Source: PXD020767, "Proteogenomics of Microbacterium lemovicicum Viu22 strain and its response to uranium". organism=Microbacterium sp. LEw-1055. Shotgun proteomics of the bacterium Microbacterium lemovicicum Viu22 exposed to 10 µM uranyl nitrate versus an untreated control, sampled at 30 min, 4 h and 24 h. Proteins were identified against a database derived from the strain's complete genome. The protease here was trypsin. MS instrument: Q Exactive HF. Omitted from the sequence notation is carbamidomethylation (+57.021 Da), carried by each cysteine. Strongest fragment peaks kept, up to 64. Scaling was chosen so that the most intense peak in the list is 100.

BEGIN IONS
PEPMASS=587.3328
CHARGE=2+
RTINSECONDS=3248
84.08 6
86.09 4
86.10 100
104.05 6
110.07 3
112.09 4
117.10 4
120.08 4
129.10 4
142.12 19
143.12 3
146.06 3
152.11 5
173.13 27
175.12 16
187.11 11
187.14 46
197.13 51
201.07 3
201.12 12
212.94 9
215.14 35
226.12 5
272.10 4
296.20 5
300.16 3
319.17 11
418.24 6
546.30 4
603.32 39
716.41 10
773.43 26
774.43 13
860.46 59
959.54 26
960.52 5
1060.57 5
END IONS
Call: ITVSGLGQVGSR (prob. 99%)
Monoisotopic mass: 1172.6513 Da
Explained intensity: 83%
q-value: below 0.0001
Order not fixed by the main ion series: G10-S11
Identified fragments:
mz,ion
86.10,imm L/I
860.46,y9
197.13,b2-H2O
187.14,a2
603.32,y6
215.14,b2
173.13,int TV-CO
773.43,y8
959.54,y10
175.12,y1
201.12,int TV
187.11,int VS
319.17,y3
716.41,y7
418.24,y4
296.20,b3-H2O
1060.57,y11
112.09,imm R-NH3
546.30,y5